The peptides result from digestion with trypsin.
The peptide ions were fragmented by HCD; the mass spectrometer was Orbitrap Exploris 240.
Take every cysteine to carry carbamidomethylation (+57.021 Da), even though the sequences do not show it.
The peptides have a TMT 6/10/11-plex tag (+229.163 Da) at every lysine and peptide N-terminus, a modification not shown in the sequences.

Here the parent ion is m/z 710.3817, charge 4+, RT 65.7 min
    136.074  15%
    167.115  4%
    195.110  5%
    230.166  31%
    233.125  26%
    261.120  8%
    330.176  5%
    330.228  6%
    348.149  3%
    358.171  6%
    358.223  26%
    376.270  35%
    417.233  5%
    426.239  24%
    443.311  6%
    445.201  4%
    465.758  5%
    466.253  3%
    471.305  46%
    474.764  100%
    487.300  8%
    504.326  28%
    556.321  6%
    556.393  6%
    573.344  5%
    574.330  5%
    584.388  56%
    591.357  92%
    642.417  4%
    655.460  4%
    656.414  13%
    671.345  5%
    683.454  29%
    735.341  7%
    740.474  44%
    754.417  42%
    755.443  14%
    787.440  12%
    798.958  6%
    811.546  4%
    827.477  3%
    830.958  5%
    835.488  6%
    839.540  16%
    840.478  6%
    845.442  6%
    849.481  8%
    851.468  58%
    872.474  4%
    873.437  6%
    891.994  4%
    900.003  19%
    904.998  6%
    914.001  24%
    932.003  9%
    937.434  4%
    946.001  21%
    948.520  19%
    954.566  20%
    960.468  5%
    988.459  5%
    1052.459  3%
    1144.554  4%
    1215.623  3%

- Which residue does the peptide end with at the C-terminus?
  Lysine, symbol K.

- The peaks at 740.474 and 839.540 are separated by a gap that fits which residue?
  Gap of 99.066 observed, consistent with residue mass 99.068 for valine (V).

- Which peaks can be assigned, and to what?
  376.270 y1, 504.326 y2, 591.357 y3, 754.417 y4, 851.468 y5, 426.239 y5^2, 948.520 y6, 474.764 y6^2, 358.223 b1, 471.305 b2, 584.388 b3, 683.454 b4, 740.474 b5, 839.540 b6, 954.566 b7, 656.414 b8^2, 787.440 b10^2, 830.958 b11^2, 946.001 b13^2, 487.300 y2-NH3, 573.344 y3-H2O, 574.330 y3-NH3, 417.233 y5-H2O^2, 465.758 y6-H2O^2, 466.253 y6-NH3^2, 872.474 b12-H2O^2, 330.228 a1, 443.311 a2, 556.393 a3, 655.460 a4, 811.546 a6, 167.115 int. PP-CO, 195.110 int. PP, 233.125 int. PY-CO, 261.120 int. PY, 348.149 int. PYS, 358.171 int. PPY, 445.201 int. PPYS, 735.341 int. N[+0.9840]KM[+15.9949]D, 136.074 Y immonium, 230.166 intact tag

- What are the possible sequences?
  #1 QLIVGVN[+0.9840]KM[+15.9949]DSTEPPYSQK - high

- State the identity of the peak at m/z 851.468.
  m/z 851.468 is identified as y5, representing the last 5 residues (PYSQK), charge 1+.